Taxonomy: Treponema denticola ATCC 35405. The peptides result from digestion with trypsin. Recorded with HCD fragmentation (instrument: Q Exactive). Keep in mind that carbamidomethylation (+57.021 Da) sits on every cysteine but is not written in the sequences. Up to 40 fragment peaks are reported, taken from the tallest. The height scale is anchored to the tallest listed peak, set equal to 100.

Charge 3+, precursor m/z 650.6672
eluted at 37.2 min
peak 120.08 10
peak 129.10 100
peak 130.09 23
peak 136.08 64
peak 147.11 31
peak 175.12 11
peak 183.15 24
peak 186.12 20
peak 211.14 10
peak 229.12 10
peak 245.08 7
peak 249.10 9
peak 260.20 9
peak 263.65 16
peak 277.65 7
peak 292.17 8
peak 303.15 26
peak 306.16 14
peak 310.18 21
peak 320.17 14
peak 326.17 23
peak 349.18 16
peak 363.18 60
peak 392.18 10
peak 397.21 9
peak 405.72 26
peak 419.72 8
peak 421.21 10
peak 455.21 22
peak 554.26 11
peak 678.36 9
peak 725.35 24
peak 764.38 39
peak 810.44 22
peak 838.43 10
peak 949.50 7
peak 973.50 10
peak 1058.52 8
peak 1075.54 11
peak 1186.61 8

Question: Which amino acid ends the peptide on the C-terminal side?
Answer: Residue: lysine (K).

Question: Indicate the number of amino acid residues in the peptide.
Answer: It has 16 residues.

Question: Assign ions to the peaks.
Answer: y1-H2O+ at 129.10 | y1-NH3+ at 130.09 | Y immonium at 136.08 | y1+ at 147.11 | internal PI-CO at 183.15 | internal GK at 186.12 | internal PI at 211.14 | internal ID at 229.12 | internal DE at 245.08 | b4++ at 277.65 | y2-H2O+ at 292.17 | b2-NH3+ at 303.15 | b5++ at 306.16 | y2+ at 310.18 | b2+ at 320.17 | internal PID at 326.17 | b6++ at 363.18 | b7++ at 419.72 | y3-H2O+ at 421.21 | internal PIDE at 455.21 | b6+ at 725.35 | y6+ at 764.38 | a7+ at 810.44 | b7+ at 838.43 | y8+ at 949.50 | b9+ at 1058.52 | b10+ at 1186.61

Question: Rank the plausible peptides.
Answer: YRPHGNIYGKPIDEYK
Probability correct: 99%

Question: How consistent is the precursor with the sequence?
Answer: Against the calculated m/z of 650.6671, the error is +0.1 ppm.

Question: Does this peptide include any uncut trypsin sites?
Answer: No, none.

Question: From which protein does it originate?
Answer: Urocanate hydratase (hutU, Q73JG9), residues 82 to 97.